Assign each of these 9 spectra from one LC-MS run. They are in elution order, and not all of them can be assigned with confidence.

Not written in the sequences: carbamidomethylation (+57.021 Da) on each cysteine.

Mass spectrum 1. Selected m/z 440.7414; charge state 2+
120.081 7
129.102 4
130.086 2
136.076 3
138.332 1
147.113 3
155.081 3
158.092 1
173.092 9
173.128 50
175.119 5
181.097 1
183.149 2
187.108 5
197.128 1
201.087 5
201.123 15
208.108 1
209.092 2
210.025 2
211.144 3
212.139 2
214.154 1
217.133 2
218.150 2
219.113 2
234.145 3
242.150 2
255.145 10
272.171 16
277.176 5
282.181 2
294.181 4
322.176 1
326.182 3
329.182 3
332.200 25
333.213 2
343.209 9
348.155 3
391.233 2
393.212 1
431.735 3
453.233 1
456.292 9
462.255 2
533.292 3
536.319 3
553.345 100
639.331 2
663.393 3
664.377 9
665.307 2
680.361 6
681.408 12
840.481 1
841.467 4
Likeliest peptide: unidentified

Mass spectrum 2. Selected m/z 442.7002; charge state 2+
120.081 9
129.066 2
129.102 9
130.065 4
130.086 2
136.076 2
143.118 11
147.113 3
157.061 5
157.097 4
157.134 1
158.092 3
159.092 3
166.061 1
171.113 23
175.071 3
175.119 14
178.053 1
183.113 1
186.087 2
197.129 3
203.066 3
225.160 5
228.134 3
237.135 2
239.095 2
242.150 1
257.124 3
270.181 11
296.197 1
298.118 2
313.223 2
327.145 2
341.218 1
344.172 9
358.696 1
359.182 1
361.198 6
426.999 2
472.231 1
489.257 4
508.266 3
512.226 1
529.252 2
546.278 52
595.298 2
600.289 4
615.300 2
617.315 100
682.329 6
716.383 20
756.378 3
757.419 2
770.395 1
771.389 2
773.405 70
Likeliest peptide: SDSSFWR
ID confidence: fairly high
Fragment annotation: 175.12 is y(1) +R, 361.20 is y(2) +W, 508.27 is y(3) +F, 595.30 is y(4) +S, 682.33 is y(5) +S, 203.07 is b(2) +SD, 158.09 is y(1)-NH3, 344.17 is y(2)-NH3, 175.07 is a(2), 120.08 is Imm-F, 159.09 is Imm-W

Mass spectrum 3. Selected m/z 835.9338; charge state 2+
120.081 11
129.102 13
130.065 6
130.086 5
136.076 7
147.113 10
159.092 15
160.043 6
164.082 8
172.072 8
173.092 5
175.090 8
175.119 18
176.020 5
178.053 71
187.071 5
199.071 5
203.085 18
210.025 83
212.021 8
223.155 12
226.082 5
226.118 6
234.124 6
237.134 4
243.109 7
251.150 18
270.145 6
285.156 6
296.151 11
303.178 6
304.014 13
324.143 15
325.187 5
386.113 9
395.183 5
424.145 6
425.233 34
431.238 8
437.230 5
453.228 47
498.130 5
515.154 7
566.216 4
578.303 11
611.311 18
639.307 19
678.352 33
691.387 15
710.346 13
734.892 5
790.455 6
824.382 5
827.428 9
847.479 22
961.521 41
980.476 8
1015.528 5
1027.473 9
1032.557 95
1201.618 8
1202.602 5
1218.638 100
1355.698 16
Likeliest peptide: AMLHWANGVLFQQR
ID confidence: high
Fragment annotation: 175.12 is y(1) +R, 303.18 is y(2) +Q, 431.24 is y(3) +Q, 578.30 is y(4) +F, 691.39 is y(5) +L, 790.46 is y(6) +V, 847.48 is y(7) +G, 961.52 is y(8) +N, 1032.56 is y(9) +A, 1218.64 is y(10) +W, 1355.70 is y(11) +H, 678.35 is y(11)++, 734.89 is y(12)++ +L, 203.09 is b(2) +AM, 453.23 is b(4) +LH, 639.31 is b(5) +W, 710.35 is b(6) +A, 824.38 is b(7) +N, 980.48 is b(9) +GV, 1015.53 is y(9)-NH3, 1201.62 is y(10)-NH3, 175.09 is a(2), 425.23 is a(4), 611.31 is a(5), 172.07 is int. NG, 223.16 is int. LH-CO, 243.11 is int. ANG, 251.15 is int. LH, 296.15 is int. HW-CO, 324.14 is int. HW, 395.18 is int. HWA, 437.23 is int. LHW, 120.08 is Imm-F, 159.09 is Imm-W

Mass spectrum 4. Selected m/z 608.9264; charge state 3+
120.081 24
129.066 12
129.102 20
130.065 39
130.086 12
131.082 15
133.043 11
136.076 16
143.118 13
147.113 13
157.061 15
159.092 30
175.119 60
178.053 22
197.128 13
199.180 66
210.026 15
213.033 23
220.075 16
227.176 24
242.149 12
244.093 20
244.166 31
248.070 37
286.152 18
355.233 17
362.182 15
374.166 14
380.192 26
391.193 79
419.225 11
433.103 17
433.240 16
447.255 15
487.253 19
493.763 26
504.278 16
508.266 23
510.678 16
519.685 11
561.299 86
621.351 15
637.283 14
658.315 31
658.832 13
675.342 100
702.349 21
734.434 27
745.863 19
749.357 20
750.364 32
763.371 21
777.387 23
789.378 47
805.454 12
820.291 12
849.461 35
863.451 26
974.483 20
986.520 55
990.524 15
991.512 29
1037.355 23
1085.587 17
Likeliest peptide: ELHIFDNDLNGISER + an iron(III) ion in place of three protons (+52.911 Da) (site open)
ID confidence: fairly high
Fragment annotation: 175.12 is y(1) +R, 391.19 is y(3) +SE, 504.28 is y(4) +I, 561.30 is y(5) +G, 675.34 is y(6) +N, 433.10 is b(3) +E[+52.9115]LH, 1037.36 is b(8), 286.15 is y(2)-H2O, 374.17 is y(3)-NH3, 487.25 is y(4)-NH3, 658.32 is y(6)-NH3, 120.08 is Imm-F

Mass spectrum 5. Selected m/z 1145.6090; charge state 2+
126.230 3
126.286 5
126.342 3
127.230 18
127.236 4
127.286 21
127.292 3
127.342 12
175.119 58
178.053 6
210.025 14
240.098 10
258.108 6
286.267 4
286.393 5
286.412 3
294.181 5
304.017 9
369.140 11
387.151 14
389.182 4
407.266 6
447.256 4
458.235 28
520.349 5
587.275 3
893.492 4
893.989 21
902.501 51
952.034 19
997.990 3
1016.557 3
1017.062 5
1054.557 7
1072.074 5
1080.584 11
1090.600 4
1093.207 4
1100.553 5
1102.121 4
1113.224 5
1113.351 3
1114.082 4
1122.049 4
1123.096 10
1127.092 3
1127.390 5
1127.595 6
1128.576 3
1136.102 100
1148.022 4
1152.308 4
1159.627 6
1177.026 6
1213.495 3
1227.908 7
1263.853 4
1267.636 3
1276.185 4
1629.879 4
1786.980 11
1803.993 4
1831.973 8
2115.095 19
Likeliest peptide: EQEVPPVIITETPLREPADR isolated at M+1
ID confidence: fairly high
Fragment annotation: 175.12 is y(1) +R, 458.24 is y(4) +PAD, 587.28 is y(5) +E, 1054.56 is y(9), 1803.99 is y(16), 902.50 is y(16)++, 952.03 is y(17)++ +V, 1016.56 is y(18)++ +E, 1080.58 is y(19)++ +Q, 258.11 is b(2) +EQ, 387.15 is b(3) +E, 1831.97 is b(16), 2115.10 is b(19) +PAD, 1267.64 is y(11)-NH3, 1786.98 is y(16)-NH3, 893.49 is y(16)-H2O++, 893.99 is y(16)-NH3++, 1072.07 is y(19)-NH3++, 240.10 is b(2)-H2O, 369.14 is b(3)-H2O, 1136.10 is precursor-H2O++, 294.18 is int. VPP, 407.27 is int. PPVI, 520.35 is int. PPVII, 1017.06 is y(18)++ isotope

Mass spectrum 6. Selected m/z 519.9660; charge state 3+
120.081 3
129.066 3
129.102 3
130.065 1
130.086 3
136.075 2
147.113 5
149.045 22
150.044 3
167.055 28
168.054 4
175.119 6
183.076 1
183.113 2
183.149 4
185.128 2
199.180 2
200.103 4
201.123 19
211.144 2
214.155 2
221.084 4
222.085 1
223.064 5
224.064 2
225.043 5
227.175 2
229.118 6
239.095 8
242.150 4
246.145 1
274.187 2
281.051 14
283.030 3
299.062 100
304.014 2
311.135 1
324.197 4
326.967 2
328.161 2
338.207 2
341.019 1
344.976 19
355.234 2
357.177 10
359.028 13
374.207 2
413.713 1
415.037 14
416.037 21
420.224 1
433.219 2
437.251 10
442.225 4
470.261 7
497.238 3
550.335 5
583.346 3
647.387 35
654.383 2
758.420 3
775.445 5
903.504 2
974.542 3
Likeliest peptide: DLQLLAQQPIYVR isolated at M+1
ID confidence: high
Fragment annotation: 175.12 is y(1) +R, 274.19 is y(2) +V, 437.25 is y(3) +Y, 550.34 is y(4) +I, 647.39 is y(5) +P, 324.20 is y(5)++, 775.45 is y(6) +Q, 903.50 is y(7) +Q, 974.54 is y(8) +A, 229.12 is b(2) +DL, 357.18 is b(3) +Q, 470.26 is b(4) +L, 583.35 is b(5) +L, 654.38 is b(6) +A, 420.22 is y(3)-NH3, 758.42 is y(6)-NH3, 201.12 is a(2), 328.16 is int. AQQ, 355.23 is int. LQL, 374.21 is int. PIY, 136.08 is Imm-Y

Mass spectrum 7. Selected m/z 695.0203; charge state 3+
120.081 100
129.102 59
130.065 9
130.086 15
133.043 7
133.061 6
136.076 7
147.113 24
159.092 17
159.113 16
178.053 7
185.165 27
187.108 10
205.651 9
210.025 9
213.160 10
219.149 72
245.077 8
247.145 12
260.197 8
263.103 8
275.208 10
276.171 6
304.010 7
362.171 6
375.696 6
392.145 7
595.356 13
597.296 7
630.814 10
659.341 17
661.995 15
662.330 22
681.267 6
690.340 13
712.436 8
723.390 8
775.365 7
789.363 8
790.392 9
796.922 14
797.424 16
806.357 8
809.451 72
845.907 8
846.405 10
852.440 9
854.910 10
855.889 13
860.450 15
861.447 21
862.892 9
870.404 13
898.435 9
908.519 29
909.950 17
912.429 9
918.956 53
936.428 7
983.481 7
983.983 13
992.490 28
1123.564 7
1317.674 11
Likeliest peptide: VFDEFKPLVEEPQNLIK with a calcium ion in place of two protons (+37.947 Da); the site is not settled
ID confidence: fairly high
Fragment annotation: 147.11 is y(1) +K, 260.20 is y(2) +I, 712.44 is y(6), 1317.67 is y(11), 659.34 is y(11)++, 723.39 is y(12)++ +K, 796.92 is y(13)++ +F, 861.45 is y(14)++ +E, 918.96 is y(15)++ +D, 992.49 is y(16)++ +F, 662.00 is y(16)+++, 247.15 is b(2) +VF, 362.17 is b(3) +D, 855.89 is b(14)++, 912.43 is b(15)++ +L, 129.10 is y(1)-H2O, 130.09 is y(1)-NH3, 852.44 is y(14)-H2O++, 909.95 is y(15)-H2O++, 983.48 is y(16)-H2O++, 983.98 is y(16)-NH3++, 846.41 is b(7)-NH3, 219.15 is a(2), 185.17 is int. LV-CO, 213.16 is int. LV, 245.08 is int. DE, 263.10 is int. FD, 276.17 is int. FK, 392.15 is int. FDE, 120.08 is Imm-F, 662.33 is y(16)+++ isotope, 797.42 is y(13)++ isotope

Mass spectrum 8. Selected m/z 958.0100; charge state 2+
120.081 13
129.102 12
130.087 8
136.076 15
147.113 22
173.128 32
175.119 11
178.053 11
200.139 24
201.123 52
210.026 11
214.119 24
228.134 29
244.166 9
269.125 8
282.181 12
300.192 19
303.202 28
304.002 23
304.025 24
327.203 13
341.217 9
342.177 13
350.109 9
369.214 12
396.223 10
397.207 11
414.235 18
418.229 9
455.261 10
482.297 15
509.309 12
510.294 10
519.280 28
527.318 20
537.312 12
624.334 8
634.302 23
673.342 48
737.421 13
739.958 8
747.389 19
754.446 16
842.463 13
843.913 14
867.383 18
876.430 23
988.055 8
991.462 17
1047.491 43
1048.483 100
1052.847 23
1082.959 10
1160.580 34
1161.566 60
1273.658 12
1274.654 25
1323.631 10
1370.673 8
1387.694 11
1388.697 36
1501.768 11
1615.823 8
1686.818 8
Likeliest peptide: SLVNLNLLGN[+0.9840]ELDTDGVK
ID confidence: high
Fragment annotation: 147.11 is y(1) +K, 303.20 is y(3) +GV, 418.23 is y(4) +D, 519.28 is y(5) +T, 634.30 is y(6) +D, 747.39 is y(7) +L, 876.43 is y(8) +E, 991.46 is y(9) +N[+0.9840], 1048.48 is y(10) +G, 1161.57 is y(11) +L, 1274.65 is y(12) +L, 1388.70 is y(13) +N, 1501.77 is y(14) +L, 1615.82 is y(15) +N, 201.12 is b(2) +SL, 300.19 is b(3) +V, 414.24 is b(4) +N, 527.32 is b(5) +L, 754.45 is b(7) +NL, 129.10 is y(1)-H2O, 130.09 is y(1)-NH3, 1370.67 is y(13)-H2O, 282.18 is b(3)-H2O, 396.22 is b(4)-H2O, 397.21 is b(4)-NH3, 509.31 is b(5)-H2O, 510.29 is b(5)-NH3, 624.33 is b(6)-NH3, 737.42 is b(7)-NH3, 173.13 is a(2), 200.14 is int. NL-CO, 214.12 is int. VN, 228.13 is int. NL, 327.20 is int. LVN, 341.22 is int. LNL, 342.18 is int. NLN, 455.26 is int. NLNL

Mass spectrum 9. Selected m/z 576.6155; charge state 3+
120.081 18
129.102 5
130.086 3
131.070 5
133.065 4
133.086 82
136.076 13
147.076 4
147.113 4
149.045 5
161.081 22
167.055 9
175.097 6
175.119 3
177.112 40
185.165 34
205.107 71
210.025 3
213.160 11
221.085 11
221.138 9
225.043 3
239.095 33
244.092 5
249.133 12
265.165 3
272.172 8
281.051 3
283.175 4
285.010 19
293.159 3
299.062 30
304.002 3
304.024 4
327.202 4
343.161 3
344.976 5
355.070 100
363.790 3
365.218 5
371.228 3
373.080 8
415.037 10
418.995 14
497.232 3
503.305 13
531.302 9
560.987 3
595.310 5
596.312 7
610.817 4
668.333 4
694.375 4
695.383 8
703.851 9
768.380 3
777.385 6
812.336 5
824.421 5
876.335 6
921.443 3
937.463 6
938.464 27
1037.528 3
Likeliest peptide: no reliable match

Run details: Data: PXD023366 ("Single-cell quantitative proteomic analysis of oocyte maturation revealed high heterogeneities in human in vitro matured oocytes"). Species of origin: Homo sapiens. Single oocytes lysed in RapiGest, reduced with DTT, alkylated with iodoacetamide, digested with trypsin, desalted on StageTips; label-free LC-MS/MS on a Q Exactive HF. The sample: material: oocyte (single cell); time: metaphase II; treatment: in vitro maturation. Proteins were proteolysed with trypsin. Instrument and fragmentation method: Q Exactive HF, HCD.